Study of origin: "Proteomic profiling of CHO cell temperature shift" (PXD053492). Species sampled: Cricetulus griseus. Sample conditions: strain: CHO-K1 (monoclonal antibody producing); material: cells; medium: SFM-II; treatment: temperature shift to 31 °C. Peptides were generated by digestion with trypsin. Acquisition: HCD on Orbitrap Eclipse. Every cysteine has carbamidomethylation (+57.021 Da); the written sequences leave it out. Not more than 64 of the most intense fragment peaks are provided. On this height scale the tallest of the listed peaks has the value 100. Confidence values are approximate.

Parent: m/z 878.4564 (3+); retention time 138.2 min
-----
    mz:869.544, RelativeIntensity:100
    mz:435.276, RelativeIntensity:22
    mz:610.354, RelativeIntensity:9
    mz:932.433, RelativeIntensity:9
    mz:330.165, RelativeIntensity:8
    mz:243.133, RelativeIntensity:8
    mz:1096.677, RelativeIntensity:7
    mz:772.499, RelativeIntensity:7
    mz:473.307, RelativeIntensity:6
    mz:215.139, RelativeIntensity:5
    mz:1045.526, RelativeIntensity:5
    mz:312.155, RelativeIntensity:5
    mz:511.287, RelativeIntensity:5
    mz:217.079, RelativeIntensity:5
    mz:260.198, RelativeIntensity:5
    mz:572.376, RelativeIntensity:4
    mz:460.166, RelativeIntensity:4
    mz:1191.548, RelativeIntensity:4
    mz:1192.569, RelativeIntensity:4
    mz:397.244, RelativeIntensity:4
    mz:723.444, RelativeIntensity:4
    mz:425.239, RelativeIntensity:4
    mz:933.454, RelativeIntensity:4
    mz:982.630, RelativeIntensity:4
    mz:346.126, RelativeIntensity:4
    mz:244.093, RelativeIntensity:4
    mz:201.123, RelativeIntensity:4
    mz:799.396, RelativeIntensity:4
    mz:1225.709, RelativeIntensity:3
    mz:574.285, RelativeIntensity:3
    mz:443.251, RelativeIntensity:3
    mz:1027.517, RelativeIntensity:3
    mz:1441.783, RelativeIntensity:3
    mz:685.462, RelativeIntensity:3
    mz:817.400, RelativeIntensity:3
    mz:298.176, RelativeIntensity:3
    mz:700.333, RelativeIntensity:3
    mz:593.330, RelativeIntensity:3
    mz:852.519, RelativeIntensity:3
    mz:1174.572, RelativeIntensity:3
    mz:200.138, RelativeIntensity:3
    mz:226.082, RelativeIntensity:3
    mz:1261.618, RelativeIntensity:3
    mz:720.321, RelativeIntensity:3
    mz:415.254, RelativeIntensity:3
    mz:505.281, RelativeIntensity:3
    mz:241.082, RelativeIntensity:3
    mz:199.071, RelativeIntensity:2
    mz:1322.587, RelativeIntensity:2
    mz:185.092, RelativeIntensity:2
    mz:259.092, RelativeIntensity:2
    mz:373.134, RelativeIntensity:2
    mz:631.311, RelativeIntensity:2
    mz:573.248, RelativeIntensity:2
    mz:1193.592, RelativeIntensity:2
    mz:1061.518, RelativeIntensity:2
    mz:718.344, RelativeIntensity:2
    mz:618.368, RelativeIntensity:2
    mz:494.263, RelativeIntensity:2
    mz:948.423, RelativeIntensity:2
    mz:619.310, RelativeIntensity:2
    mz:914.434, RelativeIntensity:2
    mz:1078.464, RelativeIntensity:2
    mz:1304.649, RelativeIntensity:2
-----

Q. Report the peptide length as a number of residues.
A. The peptide is 24 residues long.

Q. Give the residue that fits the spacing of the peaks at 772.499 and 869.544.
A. The residue mass of proline (P) is 97.053, which matches the gap of 97.045.

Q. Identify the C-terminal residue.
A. K = lysine.

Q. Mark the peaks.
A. 185.092: PS internal, 199.071: ES-H2O internal, 201.123: SL internal, 215.139: a2, 217.079: ES internal, 226.082: EN-H2O internal, 241.082: EE-H2O internal, 243.133: b2, 244.093: EN internal, 259.092: EE internal, 260.198: y2, 298.176: IPS internal, 312.155: b3-H2O, 330.165: b3, 346.126: SEE internal, 373.134: EEN internal, 397.244: PSLV internal, 415.254: a4, 425.239: b4-H2O, 435.276: y8 2+, 443.251: b4, 460.166: SEEN internal, 473.307: y4, 511.287: PSLVN internal, 572.376: y5, 574.285: b5, 610.354: PSLVNV internal, 631.311: b6, 685.462: y6, 700.333: b7-H2O, 718.344: b7, 772.499: y7, 799.396: b8-H2O, 817.400: b8, 852.519: y8-NH3, 869.544: y8, 914.434: b9-H2O, 932.433: b9, 982.630: y9, 1027.517: b10-H2O, 1045.526: b10, 1096.677: y10, 1174.572: b11-H2O, 1192.569: b11, 1225.709: y11, 1261.618: b12-H2O, 1441.783: y13

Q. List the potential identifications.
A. {"LESLMGSVDLFSEENIPSLVNVLK": "almost certain, 99%"}

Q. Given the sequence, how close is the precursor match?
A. The calculated value is m/z 878.4629, and the resulting error is -7.4 ppm.

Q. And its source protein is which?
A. Myb-binding protein 1A isoform X3 (Mybbp1a, A0A9J7GDD4), residues 228 to 251.

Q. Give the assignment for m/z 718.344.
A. m/z 718.344 is due to b7, that is, the first 7 residues (LESLMGS), charge 1+.